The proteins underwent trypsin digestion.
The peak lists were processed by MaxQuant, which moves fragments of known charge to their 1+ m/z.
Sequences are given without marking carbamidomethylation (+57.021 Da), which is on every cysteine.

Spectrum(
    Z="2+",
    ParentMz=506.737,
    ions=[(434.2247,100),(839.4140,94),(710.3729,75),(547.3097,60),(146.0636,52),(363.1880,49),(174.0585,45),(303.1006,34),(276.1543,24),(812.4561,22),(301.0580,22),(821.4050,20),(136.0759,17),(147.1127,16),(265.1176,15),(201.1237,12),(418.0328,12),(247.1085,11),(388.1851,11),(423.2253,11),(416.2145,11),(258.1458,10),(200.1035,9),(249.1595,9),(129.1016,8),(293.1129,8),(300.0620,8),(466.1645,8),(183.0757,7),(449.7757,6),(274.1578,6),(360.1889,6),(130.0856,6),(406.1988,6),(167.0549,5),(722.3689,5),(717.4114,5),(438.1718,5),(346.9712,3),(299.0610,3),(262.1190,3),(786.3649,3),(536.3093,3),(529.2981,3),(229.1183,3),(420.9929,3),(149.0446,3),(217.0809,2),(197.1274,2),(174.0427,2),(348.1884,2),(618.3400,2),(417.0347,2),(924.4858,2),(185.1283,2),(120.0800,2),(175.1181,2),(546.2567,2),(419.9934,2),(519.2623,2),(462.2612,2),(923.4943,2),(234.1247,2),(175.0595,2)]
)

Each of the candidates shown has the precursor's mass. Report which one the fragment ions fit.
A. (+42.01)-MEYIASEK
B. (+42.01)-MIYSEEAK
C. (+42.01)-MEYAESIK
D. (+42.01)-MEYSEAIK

A ((+42.01)-MEYIASEK).

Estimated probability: 0.99
Peak labels: 129.1016: y1-H2O, 130.0856: y1-NH3, 136.0759: Imm-Y, 146.0636: a1, 147.1127: y1, 174.0585: b1, 175.0595: b1 iso1, 185.1283: int(IA), 217.0809: int(SE), 258.1458: y2-H2O, 265.1176: int(EY-CO), 274.1578: y5²⁺, 276.1543: y2, 293.1129: int(EY), 303.1006: b2, 363.1880: y3, 388.1851: int(EYI-H2O), 406.1988: int(EYI), 416.2145: y4-H2O, 434.2247: y4, 438.1718: a3, 466.1645: b3, 529.2981: y5-H2O, 547.3097: y5, 710.3729: y6, 821.4050: y7-H2O, 839.4140: y7